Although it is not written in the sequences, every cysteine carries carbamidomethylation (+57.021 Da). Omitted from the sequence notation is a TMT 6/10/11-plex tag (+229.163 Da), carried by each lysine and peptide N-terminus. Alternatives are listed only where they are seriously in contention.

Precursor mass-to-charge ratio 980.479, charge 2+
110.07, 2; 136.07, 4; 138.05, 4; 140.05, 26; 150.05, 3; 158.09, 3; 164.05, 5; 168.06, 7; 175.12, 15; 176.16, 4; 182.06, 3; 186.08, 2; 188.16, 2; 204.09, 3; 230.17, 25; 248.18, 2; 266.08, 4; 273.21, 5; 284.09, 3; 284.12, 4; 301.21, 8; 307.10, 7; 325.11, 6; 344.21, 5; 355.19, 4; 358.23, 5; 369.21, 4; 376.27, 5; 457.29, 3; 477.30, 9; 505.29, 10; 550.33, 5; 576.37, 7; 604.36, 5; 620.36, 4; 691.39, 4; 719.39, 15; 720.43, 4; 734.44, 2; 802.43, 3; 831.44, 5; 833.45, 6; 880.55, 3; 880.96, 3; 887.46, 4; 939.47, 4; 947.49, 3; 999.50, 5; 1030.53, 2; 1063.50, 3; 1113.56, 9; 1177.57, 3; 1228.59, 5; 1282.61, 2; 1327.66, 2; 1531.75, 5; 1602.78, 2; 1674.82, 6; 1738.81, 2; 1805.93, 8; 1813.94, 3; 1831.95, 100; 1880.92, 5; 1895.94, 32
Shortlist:
  AGFVDM(+15.99)M(+15.99)NPGEYLVR (confident)
PTMs: oxidation on M6 and oxidation on M7
Chemical formula: C83[13C]4H135N20[15N]O26S2
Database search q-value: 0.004
Protein: Uncharacterized protein (NEMVEDRAFT_v1g243138, A7S650)
Taxon: Nematostella vectensis
Measured neutral mass: 1958.943 Da
Order not fixed by the main ion series: P9-E11, Y12-V14
Peak identities:
136.07 immonium Y
158.09 y1-NH3
175.12 y1
230.17 tag ion
273.21 a1
284.12 internal-PGE
301.21 b1
358.23 b2
477.30 a3
505.29 b3
550.33 y4
576.37 a4
604.36 b4
691.39 a5
719.39 b5
802.43 b6-CH4SO
833.45 y7
947.49 y8
1030.53 y9-CH4SO
1063.50 b8-CH4SO
1177.57 y10-CH4SO

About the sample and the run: Sample species: Nematostella vectensis. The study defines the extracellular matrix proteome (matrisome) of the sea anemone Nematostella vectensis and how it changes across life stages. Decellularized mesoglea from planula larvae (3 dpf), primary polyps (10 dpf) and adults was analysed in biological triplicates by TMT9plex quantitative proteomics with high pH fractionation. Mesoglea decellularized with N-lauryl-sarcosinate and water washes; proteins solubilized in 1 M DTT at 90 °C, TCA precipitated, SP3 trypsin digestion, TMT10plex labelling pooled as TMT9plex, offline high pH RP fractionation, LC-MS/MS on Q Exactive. Sample conditions: material: decellularized mesoglea (extracellular matrix). Proteins were digested with trypsin. Spectra were acquired on Q Exactive.